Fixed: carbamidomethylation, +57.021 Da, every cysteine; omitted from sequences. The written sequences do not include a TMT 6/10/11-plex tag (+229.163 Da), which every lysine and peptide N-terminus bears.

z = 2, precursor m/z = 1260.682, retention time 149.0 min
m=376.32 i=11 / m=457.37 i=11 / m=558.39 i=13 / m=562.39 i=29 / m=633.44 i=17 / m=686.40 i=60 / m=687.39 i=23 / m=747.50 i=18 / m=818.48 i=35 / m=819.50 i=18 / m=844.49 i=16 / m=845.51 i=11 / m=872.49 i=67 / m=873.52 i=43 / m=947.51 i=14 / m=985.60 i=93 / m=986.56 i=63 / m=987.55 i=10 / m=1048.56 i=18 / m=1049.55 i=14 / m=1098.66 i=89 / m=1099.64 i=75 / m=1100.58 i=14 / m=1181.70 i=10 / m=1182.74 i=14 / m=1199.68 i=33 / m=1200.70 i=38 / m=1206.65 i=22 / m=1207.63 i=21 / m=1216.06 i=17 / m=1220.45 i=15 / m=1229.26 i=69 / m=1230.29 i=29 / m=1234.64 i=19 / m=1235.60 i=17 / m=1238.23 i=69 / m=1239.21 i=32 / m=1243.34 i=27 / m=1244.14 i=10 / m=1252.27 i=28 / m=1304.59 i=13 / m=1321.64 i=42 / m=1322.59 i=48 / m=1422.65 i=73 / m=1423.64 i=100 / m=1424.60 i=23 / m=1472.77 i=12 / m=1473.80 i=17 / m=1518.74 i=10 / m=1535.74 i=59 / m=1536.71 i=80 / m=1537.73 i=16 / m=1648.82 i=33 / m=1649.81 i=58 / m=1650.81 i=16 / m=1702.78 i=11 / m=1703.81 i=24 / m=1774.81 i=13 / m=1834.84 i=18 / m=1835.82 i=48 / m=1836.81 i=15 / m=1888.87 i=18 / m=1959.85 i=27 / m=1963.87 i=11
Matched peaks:
376.32	y1 +K
562.39	y2 +W
633.44	y3 +A
747.50	y4 +N
818.48	y5 +A
947.51	y6 +E
1048.56	y7 +T
1206.65	y9 +GT
1321.64	y10 +S[+27.9949]
1422.65	y11 +T
1535.74	y12 +L
1648.82	y13 +L
1834.84	y14 +W
457.37	b2 +IN
558.39	b3 +T
686.40	b4 +Q
872.49	b5 +W
985.60	b6 +L
1098.66	b7 +L
1199.68	b8 +T
1472.77	b11 +S[+27.9949]GT
1702.78	b13 +TE
1304.59	y10-NH3
1518.74	y12-NH3
1181.70	b8-H2O
1182.74	b8-NH3
844.49	a5
687.39	b4 13C
819.50	y5 13C
873.52	b5 13C
986.56	b6 13C
1049.55	y7 13C
1099.64	b7 13C
1207.63	y9 13C
Sequence: INTQWLLTS[+27.9949]GTTEANAWK
ID confidence: low
Not ruled out: INTQWLLTSGT[+27.9949]TEANAWK (very low)
Source protein: Streptavidin (P22629); Protein positions: 128-145; Taxon: Streptomyces avidinii; Precursor neutral mass: 2519.349 Da

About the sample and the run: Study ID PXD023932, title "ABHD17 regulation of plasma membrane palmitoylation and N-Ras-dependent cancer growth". Species: Homo sapiens. Sample conditions: strain: OCI-AML3; material: cells. Peptides were generated by digestion with trypsin. Peptide fragmentation: CID. Fragment masses are of low resolution, good to about 0.5 m/z.